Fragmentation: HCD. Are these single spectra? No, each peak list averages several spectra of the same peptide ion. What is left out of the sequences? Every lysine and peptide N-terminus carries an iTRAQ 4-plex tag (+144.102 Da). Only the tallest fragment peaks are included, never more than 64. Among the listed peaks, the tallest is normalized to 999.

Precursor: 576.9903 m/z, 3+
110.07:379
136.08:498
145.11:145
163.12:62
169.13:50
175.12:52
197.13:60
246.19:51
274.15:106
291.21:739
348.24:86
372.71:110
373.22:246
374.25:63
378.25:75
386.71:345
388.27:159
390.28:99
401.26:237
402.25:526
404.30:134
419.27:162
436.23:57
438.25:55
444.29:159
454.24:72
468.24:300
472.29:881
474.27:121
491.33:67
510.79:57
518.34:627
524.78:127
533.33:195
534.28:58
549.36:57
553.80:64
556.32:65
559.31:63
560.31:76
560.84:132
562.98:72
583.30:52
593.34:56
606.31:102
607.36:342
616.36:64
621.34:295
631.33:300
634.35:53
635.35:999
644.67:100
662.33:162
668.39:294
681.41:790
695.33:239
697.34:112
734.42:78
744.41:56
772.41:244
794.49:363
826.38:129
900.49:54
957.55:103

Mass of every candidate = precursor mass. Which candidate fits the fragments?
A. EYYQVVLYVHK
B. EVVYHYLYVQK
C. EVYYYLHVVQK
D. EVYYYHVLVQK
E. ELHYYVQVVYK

B, that is, EVVYHYLYVQK. b and y ions that find a matching peak: 3 for A, 15 for B, 6 for C, 6 for D and 2 for E.

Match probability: 99%
Ions assigned:
m/z 291.21: y1 +K
m/z 419.27: y2 +Q
m/z 518.34: y3 +V
m/z 681.41: y4 +Y
m/z 794.49: y5 +L
m/z 957.55: y6 +Y
m/z 274.15: b1 +E
m/z 373.22: b2 +V
m/z 472.29: b3 +V
m/z 635.35: b4 +Y
m/z 772.41: b5 +H
m/z 386.71: b5^2
m/z 468.24: b6^2 +Y
m/z 524.78: b7^2 +L
m/z 606.31: b8^2 +Y
m/z 401.26: y2-H2O
m/z 402.25: y2-NH3
m/z 444.29: a3
m/z 607.36: a4
m/z 744.41: a5
m/z 110.07: imm H
m/z 136.08: imm Y
m/z 145.11: intact tag